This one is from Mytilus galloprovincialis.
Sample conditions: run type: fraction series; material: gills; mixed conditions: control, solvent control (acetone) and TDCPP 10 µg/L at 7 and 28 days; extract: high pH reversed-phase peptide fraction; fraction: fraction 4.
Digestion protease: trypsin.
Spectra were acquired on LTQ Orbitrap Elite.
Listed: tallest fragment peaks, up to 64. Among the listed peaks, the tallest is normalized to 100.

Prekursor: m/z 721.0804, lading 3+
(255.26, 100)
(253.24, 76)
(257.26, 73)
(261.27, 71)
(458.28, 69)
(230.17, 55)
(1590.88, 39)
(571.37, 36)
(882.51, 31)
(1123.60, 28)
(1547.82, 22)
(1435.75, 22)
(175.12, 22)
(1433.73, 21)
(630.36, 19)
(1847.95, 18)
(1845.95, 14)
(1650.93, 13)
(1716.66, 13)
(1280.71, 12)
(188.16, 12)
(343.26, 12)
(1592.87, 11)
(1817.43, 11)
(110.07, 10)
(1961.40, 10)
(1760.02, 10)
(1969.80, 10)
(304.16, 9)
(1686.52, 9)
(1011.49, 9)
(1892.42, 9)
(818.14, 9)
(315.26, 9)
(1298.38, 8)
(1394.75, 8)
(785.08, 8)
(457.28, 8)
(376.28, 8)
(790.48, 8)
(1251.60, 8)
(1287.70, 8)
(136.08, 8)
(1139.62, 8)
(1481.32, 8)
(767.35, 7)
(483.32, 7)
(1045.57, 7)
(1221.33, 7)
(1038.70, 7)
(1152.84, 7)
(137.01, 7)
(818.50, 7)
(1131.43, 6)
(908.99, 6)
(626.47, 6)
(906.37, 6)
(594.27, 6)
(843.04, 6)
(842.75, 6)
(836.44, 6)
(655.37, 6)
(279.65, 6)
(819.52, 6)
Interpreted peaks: 175.12: y1 +R, 304.16: y2 +E, 630.36: y6, 1394.75: y10, 1590.88: y12 +PV, 343.26: b1 +[TMT6plex]-L, 458.28: b2 +D, 571.37: b3 +L, 882.51: b6 +PVD, 1045.57: b7 +Y, 315.26: a1, 136.08: imm Y, 230.17: cleaved tag
Leading candidate: [TMT6plex]-LDLPVDYK[TMT6plex]EAAAIER
Confidence in the match: very strong, 99%
Could also be: -
Molecular formula: C92[13C]8H163N21[15N]2O29
Calculated mass: 2160.2196 Da
Matched intensity: 29%
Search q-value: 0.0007
From protein: RIB43A-like with coiled-coils protein 2 (MGAL_10B031858, A0A8B6FBZ7)
Protein positions: 4-18
Taxon: Mytilus galloprovincialis
Observed mass: 2160.219 Da